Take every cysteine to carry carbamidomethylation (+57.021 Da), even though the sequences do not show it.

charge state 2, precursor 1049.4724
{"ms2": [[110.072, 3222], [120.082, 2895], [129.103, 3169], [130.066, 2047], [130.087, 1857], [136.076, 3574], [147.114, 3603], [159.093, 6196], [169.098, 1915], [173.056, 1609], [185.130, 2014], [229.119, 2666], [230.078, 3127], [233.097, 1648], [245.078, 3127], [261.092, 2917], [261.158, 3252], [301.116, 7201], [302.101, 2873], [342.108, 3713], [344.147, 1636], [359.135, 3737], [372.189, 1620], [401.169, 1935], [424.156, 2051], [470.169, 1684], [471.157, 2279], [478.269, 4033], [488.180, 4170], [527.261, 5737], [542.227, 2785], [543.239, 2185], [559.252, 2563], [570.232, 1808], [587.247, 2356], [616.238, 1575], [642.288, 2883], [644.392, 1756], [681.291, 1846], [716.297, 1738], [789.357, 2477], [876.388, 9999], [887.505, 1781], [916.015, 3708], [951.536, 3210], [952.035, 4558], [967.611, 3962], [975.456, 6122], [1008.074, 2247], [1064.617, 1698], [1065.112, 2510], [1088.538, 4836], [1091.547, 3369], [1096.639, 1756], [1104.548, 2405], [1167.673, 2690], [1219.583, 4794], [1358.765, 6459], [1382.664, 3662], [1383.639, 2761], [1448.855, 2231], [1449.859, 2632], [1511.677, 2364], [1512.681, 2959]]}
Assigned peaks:
  147.114 y1
  261.158 y2
  527.261 y4
  642.288 y5
  789.357 y6
  876.388 y7
  975.456 y8
  1088.538 y9
  1219.583 y10
  1382.664 y11
  1511.677 y12
  359.135 b3
  488.180 b4
  587.247 b5
  716.297 b6
  129.103 y1-H2O
  130.087 y1-NH3
  372.189 y3-H2O
  470.169 b4-H2O
  559.252 a5
  173.056 int(GD)
  229.119 int(EV)
  245.078 int(DE)
  302.101 int(GDE)
  344.147 int(DEV)
  401.169 int(GDEV)
  424.156 int(EYM)
  110.072 Imm-H
  120.082 Imm-F
  136.076 Imm-Y
  159.093 Imm-W
  1512.681 y12 13C
Leading candidate: WGDEVEYMLVSFDHENK
Posterior probability: 99%
Chemical formula: C94H132N22O31S; Calculated monoisotopic mass: 2096.9150 Da; Explained intensity: 54%; Cleavages seen: 13 of 16; Order not shown by the fragments: W1-D3, H14-E15

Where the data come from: Organism of origin: Homo sapiens. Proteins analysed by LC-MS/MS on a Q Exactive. Sample details: method: Q Exactive, LC-MS/MS. Protease for the digest: trypsin. Fragmentation method: HCD.